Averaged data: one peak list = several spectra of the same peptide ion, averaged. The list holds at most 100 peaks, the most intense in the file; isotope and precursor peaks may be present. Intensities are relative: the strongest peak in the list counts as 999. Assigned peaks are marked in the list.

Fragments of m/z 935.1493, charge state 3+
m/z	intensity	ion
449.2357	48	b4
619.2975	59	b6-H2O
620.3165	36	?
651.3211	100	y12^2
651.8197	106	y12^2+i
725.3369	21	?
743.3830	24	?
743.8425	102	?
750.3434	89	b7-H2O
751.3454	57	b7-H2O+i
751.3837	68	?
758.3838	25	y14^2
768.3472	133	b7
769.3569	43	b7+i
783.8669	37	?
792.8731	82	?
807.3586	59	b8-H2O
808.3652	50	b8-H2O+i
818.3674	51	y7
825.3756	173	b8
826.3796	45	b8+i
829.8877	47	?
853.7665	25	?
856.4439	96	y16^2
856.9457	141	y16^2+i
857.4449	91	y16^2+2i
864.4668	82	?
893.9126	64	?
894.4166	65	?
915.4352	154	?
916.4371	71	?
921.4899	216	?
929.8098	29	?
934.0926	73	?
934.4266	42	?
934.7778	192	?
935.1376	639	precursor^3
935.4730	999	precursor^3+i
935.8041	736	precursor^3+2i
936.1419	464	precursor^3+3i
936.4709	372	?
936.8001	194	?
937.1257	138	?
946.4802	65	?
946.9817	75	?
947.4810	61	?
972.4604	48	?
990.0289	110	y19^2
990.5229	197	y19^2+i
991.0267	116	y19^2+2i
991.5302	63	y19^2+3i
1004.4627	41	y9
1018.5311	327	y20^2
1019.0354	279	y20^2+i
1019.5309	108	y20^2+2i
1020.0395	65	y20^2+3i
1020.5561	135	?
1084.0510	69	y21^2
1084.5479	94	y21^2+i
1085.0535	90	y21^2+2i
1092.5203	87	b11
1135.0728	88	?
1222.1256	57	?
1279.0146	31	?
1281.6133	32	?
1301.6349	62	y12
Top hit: FTLSSTMGPGLPVTIPSLSVAADHYNK (90%)
Mods: none | Molecular formula: C126H199N31O39S | Share of listed intensity explained: 68%

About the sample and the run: Organism of origin: Zea mays. Spectra were acquired by CID fragmentation.